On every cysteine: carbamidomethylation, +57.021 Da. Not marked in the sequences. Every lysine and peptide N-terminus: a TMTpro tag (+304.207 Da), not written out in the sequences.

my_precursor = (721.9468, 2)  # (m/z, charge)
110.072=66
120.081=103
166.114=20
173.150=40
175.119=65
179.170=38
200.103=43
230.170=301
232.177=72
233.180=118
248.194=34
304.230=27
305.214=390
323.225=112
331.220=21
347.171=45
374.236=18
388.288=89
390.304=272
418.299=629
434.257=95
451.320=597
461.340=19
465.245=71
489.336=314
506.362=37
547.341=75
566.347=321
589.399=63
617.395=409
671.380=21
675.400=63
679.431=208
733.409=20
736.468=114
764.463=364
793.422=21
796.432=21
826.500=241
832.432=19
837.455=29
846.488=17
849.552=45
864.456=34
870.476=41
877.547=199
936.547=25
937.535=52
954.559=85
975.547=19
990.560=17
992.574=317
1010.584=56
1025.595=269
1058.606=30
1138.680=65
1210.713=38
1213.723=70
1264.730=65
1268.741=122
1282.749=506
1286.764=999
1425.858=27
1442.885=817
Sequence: LAQFIDK
Posterior probability: 0.99
Formula: C55[13C]14H113N11[15N]4O17 | Mass error: +0.0 ppm | Cleavages seen: 6 of 6 | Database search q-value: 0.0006 | Organism: Python bivittatus | Neutral mass: 1441.879 Da
Marked peaks:
- y1, 451.320
- y2, 566.347
- y3, 679.431
- y4, 826.500
- y5, 954.559
- y6, 1025.595
- b1, 418.299
- b2, 489.336
- b3, 617.395
- b4, 764.463
- b5, 877.547
- b6, 992.574
- y5-H2O, 936.547
- y5-NH3, 937.535
- b6-NH3, 975.547
- a1, 390.304
- a2, 461.340
- a3, 589.399
- a4, 736.468
- a5, 849.552
- precursor, 1442.885
- int(AQ), 200.103
- int(AQF), 347.171
- imm F, 120.081
- whole tag, 305.214

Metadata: The sample was prepared from Python bivittatus. Conditions of this sample: material: heart ventricle tissue; mixed: pooled feeding timepoints (TMT multiplex). Digestion protease: trypsin. Tandem mass spectra were obtained on Q Exactive HF-X. Charge deconvolution was applied to those fragments whose charge was readable.